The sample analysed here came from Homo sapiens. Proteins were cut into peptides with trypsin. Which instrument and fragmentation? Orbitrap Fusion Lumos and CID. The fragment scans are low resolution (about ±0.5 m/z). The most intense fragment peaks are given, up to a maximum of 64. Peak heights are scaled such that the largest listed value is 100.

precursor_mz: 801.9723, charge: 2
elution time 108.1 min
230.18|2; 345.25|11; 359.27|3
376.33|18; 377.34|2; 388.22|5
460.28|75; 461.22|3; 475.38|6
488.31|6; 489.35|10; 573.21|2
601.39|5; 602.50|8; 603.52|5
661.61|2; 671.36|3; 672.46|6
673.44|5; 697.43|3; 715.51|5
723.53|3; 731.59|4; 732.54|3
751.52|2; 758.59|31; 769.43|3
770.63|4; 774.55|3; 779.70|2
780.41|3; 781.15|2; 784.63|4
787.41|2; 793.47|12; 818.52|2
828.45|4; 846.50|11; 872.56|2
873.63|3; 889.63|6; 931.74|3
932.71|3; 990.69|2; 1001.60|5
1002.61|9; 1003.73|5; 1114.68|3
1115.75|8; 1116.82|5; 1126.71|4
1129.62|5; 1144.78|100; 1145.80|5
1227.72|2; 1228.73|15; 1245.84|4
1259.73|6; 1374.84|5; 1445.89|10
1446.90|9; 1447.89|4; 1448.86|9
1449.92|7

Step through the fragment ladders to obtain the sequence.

With m/z 801.9723 and charge 2+, the precursor has a neutral mass of 1601.930 Da.

Series: y; read from: C-terminus; start: water plus a proton (19.018):
y1 376.33: +357.31 = K(+229.16)
y2 489.35: +113.02 = L/I
y3 602.50: +113.15 = L/I
y4 731.59: +129.09 = E
y6 931.74: +200.15 = a gap that fits A + E, or L/I + S, or T + V (order open)
y7 1002.61: +70.87 = A
y8 1115.75: +113.14 = L/I
Last y -> MH+ (whole peptide): 487.19 = tentatively E + E, after taking off the terminal +229.16

With a proton (1.007) as the starting point, the b ladder from the N-terminus reads:
b2 488.31: +487.30 = tentatively E + E, after taking off the terminal +229.16
b3 601.39: +113.08 = L/I
b4 672.46: +71.07 = A
b6 872.56: +200.10 = a gap that fits A + E, or L/I + S, or T + V (order open)
b7 1001.60: +129.04 = E
b8 1114.68: +113.08 = L/I
Difference between MH+ less water and the last b ion: 470.25 = a gap that fits K(+229.16) + L/I (order open)

So far the sequence reads <487.30>LA<200.10>ELLK(tmt), with masses in place of the unread parts. I and L are not distinguished.

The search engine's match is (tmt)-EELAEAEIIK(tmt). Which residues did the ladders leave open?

(tmt)-EE weighs 487.248, for the gap of 487.30.
EA weighs 200.080, for the gap of 200.10.
Total: 1601.928 Da calculated, 1601.930 Da from the precursor.

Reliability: near certain, 99%
Fragment ions:
  376.33 y1
  377.34 y1 M+1
  460.28 a2
  488.31 b2
  489.35 y2
  601.39 b3
  602.50 y3
  672.46 b4
  731.59 y4
  784.63 y5-H2O
  872.56 b6
  931.74 y6
  1001.60 b7
  1002.61 y7
  1003.73 y7 M+1
  1114.68 b8
  1115.75 y8
  1116.82 y8 M+1